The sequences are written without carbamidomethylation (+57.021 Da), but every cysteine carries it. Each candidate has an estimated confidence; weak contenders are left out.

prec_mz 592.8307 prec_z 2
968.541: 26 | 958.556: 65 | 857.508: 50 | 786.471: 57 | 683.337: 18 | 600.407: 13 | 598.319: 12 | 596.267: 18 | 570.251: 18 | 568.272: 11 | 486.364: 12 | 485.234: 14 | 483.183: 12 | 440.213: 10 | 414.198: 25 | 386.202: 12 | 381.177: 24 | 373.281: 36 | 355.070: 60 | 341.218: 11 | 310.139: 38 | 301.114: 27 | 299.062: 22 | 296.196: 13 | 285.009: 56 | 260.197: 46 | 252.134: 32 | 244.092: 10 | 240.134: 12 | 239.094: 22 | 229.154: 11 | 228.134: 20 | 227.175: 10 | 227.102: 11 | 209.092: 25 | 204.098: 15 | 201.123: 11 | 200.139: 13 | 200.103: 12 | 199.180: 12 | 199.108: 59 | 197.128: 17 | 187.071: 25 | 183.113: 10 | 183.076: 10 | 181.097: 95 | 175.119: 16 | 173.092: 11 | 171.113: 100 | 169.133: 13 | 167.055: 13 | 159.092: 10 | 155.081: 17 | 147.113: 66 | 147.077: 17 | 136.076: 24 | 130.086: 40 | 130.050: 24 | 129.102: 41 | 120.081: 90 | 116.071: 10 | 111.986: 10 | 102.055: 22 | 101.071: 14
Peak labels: 147.113 [y1+] | 260.197 [y2+] | 373.281 [y3+] | 486.364 [y4+] | 600.407 [y5+] | 786.471 [y7+] | 857.508 [y8+] | 958.556 [y9+] | 130.050 [b1+] | 227.102 [b2+] | 129.102 [y1-H2O+] | 130.086 [y1-NH3+] | 209.092 [b2-H2O+] | 310.139 [b3-H2O+] | 381.177 [b4-H2O+] | 102.055 [a1+] | 199.108 [a2+] | 301.114 [int GEN] | 341.218 [int NIL] | 414.198 [int GENI] | 570.251 [int PTAGEN]
ID: (+42.01)-SPTAGENILLK
Confidence: near certain, 99%
Runners-up: nothing close
Formula: C52H89N13O18; Calculated mass: 1183.6449 Da; Error: +1.7 ppm; Bond coverage: 9 of 10; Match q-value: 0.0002; Measured neutral mass: 1183.647 Da; Residues whose order the peaks leave open: G5-E6

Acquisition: Sample organism: Synechococcus elongatus PCC 7942 = FACHB-805. Peptides were generated by digestion with trypsin. MS/MS acquired on Q Exactive.